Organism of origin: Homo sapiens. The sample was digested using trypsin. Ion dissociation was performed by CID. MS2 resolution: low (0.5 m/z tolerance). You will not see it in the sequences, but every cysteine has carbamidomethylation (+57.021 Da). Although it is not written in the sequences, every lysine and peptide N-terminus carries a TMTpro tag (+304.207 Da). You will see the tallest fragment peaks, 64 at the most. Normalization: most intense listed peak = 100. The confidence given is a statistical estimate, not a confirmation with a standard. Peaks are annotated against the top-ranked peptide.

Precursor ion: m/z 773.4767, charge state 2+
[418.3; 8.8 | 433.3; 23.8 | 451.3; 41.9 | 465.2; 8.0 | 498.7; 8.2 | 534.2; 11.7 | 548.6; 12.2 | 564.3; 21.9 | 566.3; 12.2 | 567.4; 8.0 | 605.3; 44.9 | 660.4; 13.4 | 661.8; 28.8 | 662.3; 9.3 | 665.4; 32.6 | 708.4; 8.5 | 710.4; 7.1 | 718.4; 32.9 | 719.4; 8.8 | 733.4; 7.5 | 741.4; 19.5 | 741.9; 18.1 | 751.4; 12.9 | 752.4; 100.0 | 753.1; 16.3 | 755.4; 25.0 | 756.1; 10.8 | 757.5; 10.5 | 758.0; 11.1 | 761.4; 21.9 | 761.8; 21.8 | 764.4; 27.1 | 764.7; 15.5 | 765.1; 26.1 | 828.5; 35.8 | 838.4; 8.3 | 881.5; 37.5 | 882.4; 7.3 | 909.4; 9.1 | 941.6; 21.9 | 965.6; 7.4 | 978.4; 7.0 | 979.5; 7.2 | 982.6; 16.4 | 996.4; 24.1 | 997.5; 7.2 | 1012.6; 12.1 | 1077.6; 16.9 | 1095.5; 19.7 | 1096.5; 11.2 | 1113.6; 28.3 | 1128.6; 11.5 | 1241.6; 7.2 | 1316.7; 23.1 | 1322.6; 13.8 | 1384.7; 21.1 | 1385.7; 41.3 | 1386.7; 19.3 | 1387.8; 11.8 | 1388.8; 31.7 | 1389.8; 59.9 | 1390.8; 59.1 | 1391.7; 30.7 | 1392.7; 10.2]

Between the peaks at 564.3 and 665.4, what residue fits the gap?
The spacing of 101.1 matches threonine (T), whose residue mass is 101.0.

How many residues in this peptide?
Peptide length = 8 residues.

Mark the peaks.
m/z 451.3: y1
m/z 564.3: y2
m/z 665.4: y3
m/z 828.5: y4
m/z 941.6: y5
m/z 1012.6: y6
m/z 1113.6: y7
m/z 433.3: b1
m/z 534.2: b2
m/z 605.3: b3
m/z 718.4: b4
m/z 881.5: b5
m/z 982.6: b6
m/z 1095.5: b7
m/z 965.6: b6-NH3
m/z 1077.6: b7-H2O
m/z 764.4: parent-H2O^2+
m/z 719.4: b4 M+1
m/z 882.4: b5 M+1
m/z 1096.5: b7 M+1

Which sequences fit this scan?
1. QTALYTLK | very high, 99%